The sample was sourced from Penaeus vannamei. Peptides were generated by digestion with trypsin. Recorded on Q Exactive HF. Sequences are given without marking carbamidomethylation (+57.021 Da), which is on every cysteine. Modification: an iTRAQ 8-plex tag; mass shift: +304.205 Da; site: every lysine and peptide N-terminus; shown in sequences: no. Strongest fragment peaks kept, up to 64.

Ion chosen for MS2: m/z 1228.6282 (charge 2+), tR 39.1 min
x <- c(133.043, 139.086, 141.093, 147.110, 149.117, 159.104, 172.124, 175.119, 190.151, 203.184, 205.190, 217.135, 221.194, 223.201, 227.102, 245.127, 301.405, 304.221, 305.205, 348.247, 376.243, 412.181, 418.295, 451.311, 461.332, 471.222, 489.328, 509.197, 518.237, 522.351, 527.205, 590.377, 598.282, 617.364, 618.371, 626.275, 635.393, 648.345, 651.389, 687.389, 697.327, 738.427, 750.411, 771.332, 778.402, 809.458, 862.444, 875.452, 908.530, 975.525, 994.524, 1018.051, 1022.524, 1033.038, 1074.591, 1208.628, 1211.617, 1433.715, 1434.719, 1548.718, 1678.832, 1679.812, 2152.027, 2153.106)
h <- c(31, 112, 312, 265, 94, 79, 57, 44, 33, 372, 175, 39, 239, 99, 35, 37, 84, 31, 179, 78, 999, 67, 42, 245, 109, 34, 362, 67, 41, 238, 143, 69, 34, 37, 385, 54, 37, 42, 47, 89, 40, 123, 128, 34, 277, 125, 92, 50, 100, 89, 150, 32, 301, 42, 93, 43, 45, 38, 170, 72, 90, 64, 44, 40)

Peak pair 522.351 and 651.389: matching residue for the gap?
The gap equals 129.038 and corresponds to glutamate (E), which has a residue mass of 129.043.

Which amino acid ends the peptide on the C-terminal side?
Lysine [K].

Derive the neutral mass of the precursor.
2455.242 Da; that is (m/z − 1.00728) times 2.

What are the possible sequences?
AIECPFPEGQDVASEAK (prob. 99%)

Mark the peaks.
451.311 y1+; 522.351 y2+; 651.389 y3+; 738.427 y4+; 809.458 y5+; 908.530 y6+; 1208.628 y9+; 1434.719 y11+; 1678.832 y13+; 376.243 b1+; 489.328 b2+; 618.371 b3+; 778.402 b4+; 875.452 b5+; 1022.524 b6+; 1433.715 b10+; 1548.718 b11+; 348.247 a1+; 461.332 a2+; 590.377 a3+; 994.524 a6+; 227.102 int(PE); 245.127 int(PF); 412.181 int(PEGQ); 471.222 int(PFPE); 527.205 int(PEGQD); 626.275 int(PEGQDV); 133.043 immonium C(cam)

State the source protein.
Alpha glucosidase (glu, Q9NFY8), residues 28 to 44 (shared; other genes: 1).